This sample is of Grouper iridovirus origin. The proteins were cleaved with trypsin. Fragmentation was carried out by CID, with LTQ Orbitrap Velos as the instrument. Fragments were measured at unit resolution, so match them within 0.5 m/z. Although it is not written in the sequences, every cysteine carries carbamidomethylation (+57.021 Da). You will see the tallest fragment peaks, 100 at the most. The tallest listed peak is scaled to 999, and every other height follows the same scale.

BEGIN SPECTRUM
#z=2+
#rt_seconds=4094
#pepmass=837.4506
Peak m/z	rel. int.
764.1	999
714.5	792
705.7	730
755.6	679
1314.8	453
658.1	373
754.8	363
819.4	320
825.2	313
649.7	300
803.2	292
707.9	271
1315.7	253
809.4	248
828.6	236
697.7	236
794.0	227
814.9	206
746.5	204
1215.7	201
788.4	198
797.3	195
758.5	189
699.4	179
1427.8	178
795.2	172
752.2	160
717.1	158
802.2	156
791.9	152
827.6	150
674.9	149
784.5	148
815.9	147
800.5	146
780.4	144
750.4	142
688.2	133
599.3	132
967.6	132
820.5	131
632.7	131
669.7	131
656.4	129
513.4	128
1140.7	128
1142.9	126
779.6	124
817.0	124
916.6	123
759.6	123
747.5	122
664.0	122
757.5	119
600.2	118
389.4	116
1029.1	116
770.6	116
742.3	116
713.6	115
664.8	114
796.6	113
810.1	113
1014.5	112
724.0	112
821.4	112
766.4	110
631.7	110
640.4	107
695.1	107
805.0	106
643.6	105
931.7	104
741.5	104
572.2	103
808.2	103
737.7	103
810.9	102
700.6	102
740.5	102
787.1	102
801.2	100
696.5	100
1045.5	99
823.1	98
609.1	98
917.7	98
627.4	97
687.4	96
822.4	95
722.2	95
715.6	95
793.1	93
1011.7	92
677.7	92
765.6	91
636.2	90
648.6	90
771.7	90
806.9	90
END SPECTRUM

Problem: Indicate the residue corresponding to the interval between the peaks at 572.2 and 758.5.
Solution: gap=186.3; residue=tryptophan (W); residue mass=186.1

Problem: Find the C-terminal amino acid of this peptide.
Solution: It is glutamate (E).

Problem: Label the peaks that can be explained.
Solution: y5 572.2; y6 +W 758.5; b8 788.4; b9 +Q 916.6; b11 +WL 1215.7; b12 +V 1314.8; b12++ 658.1; b13 +L 1427.8; b13++ 714.5; b14++ +V 764.1; y6-H2O 740.5; b7-H2O 699.4; precursor-H2O++ 828.6; b12 isotope 1315.7

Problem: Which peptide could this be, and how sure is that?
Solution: TAKTNNSAQWLVLVE
Certainty: near certain, 99%
Competing matches: none

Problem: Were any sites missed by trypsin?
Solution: Number missed: 1, directly after K3.

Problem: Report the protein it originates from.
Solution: Fibroblast growth factor 22 (GIV78, Q5GAD8), residues 138 to 152.